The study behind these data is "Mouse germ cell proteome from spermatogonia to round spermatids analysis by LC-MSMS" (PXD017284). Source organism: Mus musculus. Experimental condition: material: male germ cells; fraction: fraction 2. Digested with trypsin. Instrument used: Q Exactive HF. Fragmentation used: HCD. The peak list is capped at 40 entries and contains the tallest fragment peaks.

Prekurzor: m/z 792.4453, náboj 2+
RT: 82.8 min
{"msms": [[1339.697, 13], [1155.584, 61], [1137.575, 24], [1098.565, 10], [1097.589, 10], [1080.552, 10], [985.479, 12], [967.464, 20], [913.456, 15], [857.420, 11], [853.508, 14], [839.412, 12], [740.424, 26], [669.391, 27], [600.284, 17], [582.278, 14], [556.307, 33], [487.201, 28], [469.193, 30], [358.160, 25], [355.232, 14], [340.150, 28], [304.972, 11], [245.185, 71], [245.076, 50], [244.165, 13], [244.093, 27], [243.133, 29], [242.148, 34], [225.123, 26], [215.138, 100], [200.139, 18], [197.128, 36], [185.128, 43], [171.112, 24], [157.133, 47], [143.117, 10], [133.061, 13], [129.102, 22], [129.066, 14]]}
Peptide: EIDELKEQLGLALL
Match confidence: firm
Formula: C71H122N16O24
Precursor error: -3.6 ppm
Share of listed intensity explained: 73%
Bonds covered: 9 of 13
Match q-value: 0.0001
Source protein: Uncharacterized protein (8030474K03Rik, Q8BZY1)
Position in protein: 565-578
Fragment assignments:
mz,ion
245.185,y2
243.133,b2
358.160,b3
487.201,b4
600.284,b5
857.420,b7
985.479,b8
1098.565,b9
1155.584,b10
1339.697,b12
225.123,b2-H2O
340.150,b3-H2O
469.193,b4-H2O
582.278,b5-H2O
839.412,b7-H2O
967.464,b8-H2O
1080.552,b9-H2O
1137.575,b10-H2O
215.138,a2
143.117,LG-CO internal
157.133,LA-CO internal
171.112,LG internal
185.128,LA internal
242.148,QL internal
245.076,DE internal
355.232,LGLA internal